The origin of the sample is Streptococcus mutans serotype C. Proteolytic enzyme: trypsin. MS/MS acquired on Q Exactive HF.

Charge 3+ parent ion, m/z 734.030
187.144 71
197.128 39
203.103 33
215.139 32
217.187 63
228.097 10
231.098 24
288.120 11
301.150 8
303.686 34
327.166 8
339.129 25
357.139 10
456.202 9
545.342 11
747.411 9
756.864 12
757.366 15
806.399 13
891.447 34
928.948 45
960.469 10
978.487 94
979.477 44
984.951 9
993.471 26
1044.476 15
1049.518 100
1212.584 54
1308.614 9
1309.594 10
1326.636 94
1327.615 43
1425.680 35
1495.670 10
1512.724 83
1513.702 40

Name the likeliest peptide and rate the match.
  ITEGSTVSVNYASGSSDRIEK, probability 99%

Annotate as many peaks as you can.
545.342 -> y4; 891.447 -> y8; 978.487 -> y9; 1049.518 -> y10; 1212.584 -> y11; 1326.636 -> y12; 1425.680 -> y13; 1512.724 -> y14; 756.864 -> y14++; 806.399 -> y15++; 928.948 -> y18++; 993.471 -> y19++; 215.139 -> b2; 960.469 -> y9-H2O; 1308.614 -> y12-H2O; 1309.594 -> y12-NH3; 984.951 -> y19-NH3++; 197.128 -> b2-H2O; 757.366 -> b8-H2O; 187.144 -> a2; 203.103 -> internal-TE-CO; 231.098 -> internal-TE; 288.120 -> internal-TEG; 301.150 -> internal-SVN

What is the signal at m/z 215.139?
m/z 215.139 is labelled b2, which refers to the first 2 residues (IT), charge 1+.

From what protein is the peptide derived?
Pur operon repressor (purR, A0AAX1K0C5), residues 165 to 185.

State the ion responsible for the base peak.
That peak, m/z 1049.518, is y10: the last 10 residues (ASGSSDRIEK), charge 1+.